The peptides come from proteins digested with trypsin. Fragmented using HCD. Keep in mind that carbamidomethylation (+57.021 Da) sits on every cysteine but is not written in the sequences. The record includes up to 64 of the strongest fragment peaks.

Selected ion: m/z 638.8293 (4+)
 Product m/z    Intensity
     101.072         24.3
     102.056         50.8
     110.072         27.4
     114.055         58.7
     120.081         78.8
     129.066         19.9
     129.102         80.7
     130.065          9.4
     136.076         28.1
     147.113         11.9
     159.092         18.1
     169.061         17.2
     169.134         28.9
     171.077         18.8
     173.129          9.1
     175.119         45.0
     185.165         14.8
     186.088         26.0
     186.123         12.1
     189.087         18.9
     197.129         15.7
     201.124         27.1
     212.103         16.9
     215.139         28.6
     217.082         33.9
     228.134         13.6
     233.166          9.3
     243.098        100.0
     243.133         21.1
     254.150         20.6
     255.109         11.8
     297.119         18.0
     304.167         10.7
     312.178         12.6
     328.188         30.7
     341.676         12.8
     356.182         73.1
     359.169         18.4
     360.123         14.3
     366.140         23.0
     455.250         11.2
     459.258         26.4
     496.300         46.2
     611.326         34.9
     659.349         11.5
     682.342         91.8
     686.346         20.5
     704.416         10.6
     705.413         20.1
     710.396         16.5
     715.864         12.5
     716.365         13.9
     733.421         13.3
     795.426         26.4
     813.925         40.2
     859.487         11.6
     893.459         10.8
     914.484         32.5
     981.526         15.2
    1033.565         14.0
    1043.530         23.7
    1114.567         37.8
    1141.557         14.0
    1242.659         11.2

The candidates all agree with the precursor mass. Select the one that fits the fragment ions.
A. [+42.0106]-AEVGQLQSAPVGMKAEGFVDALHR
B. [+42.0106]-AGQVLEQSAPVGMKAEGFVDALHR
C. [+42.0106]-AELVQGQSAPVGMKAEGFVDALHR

Select C ([+42.0106]-AELVQGQSAPVGMKAEGFVDALHR). Count of matched b and y ions: 13 for A, 13 for B and 15 for C.

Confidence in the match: 99%
Peak assignments: imm. Q (101.072), imm. E (102.056), imm. H (110.072), b1+ (114.055), imm. F (120.081), int(PV-CO) (169.134), y1+ (175.119), int(QG) (186.088), int(PV) (197.129), int(EL-CO) (215.139), int(VQ) (228.134), b2+ (243.098), int(EL) (243.133), int(PVG) (254.150), int(GFV) (304.167), y2+ (312.178), a3+ (328.188), b3+ (356.182), b4+ (455.250), y4+ (496.300), y5+ (611.326), y6+ (710.396), y13++ (715.864), y13++ 13C (716.365), y15++ (813.925), y8+ (914.484), y9+ (1043.530), y10+ (1114.567), y11+ (1242.659)